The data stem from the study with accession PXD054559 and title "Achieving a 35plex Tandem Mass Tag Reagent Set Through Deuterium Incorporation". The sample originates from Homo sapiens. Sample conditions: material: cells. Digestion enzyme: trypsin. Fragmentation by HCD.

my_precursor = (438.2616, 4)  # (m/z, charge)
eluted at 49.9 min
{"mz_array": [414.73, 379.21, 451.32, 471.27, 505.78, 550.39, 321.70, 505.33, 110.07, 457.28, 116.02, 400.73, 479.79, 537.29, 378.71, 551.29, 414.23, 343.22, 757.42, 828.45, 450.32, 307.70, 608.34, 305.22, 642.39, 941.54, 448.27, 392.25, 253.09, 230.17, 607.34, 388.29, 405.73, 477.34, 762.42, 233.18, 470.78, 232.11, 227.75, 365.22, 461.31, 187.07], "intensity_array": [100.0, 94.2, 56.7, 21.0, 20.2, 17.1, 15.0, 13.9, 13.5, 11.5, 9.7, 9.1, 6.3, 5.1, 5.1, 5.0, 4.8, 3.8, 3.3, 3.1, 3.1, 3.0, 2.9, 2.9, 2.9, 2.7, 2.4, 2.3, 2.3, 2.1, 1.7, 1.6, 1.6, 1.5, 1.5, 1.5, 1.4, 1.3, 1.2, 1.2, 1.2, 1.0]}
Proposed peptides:
* [TMTpro]-SLHDALC[Carbamidomethyl]VVK[TMTpro] (99%)
PTMs: a TMTpro tag on the N-terminus, carbamidomethylation on C7 and a TMTpro tag on K10; Chemical formula: C65[13C]14H134N16[15N]4O21S; Monoisotopic mass: 1749.0104 Da; Precursor mass error: +3.9 ppm; Intensity explained: 78%; Bonds covered: 9 of 9; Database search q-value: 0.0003; Protein's organism: Homo sapiens; Observed mass: 1749.017 Da; Residues whose order the peaks leave open: none
Fragment annotation: [(451.32, "y1"), (550.39, "y2"), (392.25, "b1"), (505.33, "b2"), (642.39, "b3"), (321.70, "b3++"), (757.42, "b4"), (379.21, "b4++"), (828.45, "b5"), (414.73, "b5++"), (941.54, "b6"), (471.27, "b6++"), (551.29, "b7++"), (405.73, "b5-H2O++"), (477.34, "a2"), (187.07, "int DA"), (253.09, "int HD"), (110.07, "imm(H)"), (305.22, "cleaved tag")]